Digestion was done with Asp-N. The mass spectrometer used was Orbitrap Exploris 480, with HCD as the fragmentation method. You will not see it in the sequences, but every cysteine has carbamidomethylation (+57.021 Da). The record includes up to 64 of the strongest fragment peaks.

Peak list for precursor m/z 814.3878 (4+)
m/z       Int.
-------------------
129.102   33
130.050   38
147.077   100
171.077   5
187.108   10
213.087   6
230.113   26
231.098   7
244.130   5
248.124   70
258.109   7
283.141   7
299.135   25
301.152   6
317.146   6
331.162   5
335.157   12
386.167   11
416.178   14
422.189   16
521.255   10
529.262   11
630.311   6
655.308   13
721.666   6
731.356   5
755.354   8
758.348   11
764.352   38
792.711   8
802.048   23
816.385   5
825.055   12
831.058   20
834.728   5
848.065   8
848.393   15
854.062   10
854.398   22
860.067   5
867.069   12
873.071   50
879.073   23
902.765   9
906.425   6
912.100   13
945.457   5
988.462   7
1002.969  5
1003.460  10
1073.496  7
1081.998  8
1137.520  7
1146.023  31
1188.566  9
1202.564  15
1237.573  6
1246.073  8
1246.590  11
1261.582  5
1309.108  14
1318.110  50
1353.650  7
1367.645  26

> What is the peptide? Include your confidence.
DGKDITTQEKGGTAESRDDGTQLSSGVVSSTQ
Assignment confidence: 99%

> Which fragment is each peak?
147.08 y1 +Q
248.12 y2 +T
335.16 y3 +S
422.19 y4 +S
521.26 y5 +V
301.15 b3 +DGK
416.18 b4 +D
529.26 b5 +I
630.31 b6 +T
731.36 b7 +T
988.46 b9 +QE
1002.97 b19(2+)
1082.00 b21(2+) +GT
721.67 b21(3+)
1146.02 b22(2+) +Q
764.35 b22(3+)
1202.56 b23(2+) +L
802.05 b23(3+)
1246.07 b24(2+) +S
831.06 b24(3+)
860.07 b25(3+) +S
1318.11 b26(2+) +G
879.07 b26(3+)
1367.65 b27(2+) +V
912.10 b27(3+)
130.05 y1-17
230.11 y2-18
231.10 y2-17
317.15 y3-18
283.14 b3-18
1137.52 b22-17(2+)
1237.57 b24-17(2+)
1309.11 b26-18(2+)
187.11 internal VS
244.13 internal KD
258.11 internal QE
331.16 internal TTQ

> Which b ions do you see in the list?
b3, b4, b5, b6, b7, b9, b19, b21, b22, b23, b24, b25, b26 and b27.

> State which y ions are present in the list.
y1, y2, y3, y4 and y5.